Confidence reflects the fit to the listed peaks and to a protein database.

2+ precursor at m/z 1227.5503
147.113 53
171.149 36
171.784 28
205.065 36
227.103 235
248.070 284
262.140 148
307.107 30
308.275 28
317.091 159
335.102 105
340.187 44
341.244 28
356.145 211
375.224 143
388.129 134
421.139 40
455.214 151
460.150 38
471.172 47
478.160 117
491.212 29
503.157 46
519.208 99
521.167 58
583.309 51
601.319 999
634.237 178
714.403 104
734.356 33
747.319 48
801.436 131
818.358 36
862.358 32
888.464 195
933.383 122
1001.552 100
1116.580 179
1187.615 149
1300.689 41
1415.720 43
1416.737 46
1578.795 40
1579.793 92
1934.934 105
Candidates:
1) (+43.01)-GM(+15.99)SADPEEYDLADLSSLPEIDK, 0.85
Mods: carbamylation on the N-terminus and oxidation on M2
Calculated monoisotopic mass: 2453.0792 Da
Error: +2.8 ppm
Intensity explained: 84%
Cleavages seen: 16 of 21
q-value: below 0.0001
Source protein: NADPH--cytochrome P450 reductase (Por, P37040)
Residues: 109-130
Organism: Mus musculus
Ion assignments: 147.11: y1, 227.10: int. PE, 248.07: b2, 262.14: y2, 307.11: a3, 317.09: b3-H2O, 335.10: b3, 340.19: int. LPE, 356.15: int. PEE, 375.22: y3, 388.13: b4-H2O, 421.14: int. M(+15.99)SAD, 455.21: int. PEID, 471.17: int. DPEE, 503.16: b5-H2O, 519.21: int. PEEY, 521.17: b5, 583.31: y5-H2O, 601.32: y5, 634.24: int. PEEYD, 714.40: y6, 747.32: int. PEEYDL, 801.44: y7, 888.46: y8, 1001.55: y9, 1116.58: y10, 1187.62: y11, 1300.69: y12, 1415.72: y13, 1578.80: y14

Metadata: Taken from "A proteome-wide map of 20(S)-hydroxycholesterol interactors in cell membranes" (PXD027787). Species: Mus musculus. Conditions of this sample: strain: NIH3T3; material: cell lysate; extract: biotinylated 20(S)-hydroxycholesterol probe pulldown. The digestion used trypsin. Which fragmentation method? HCD.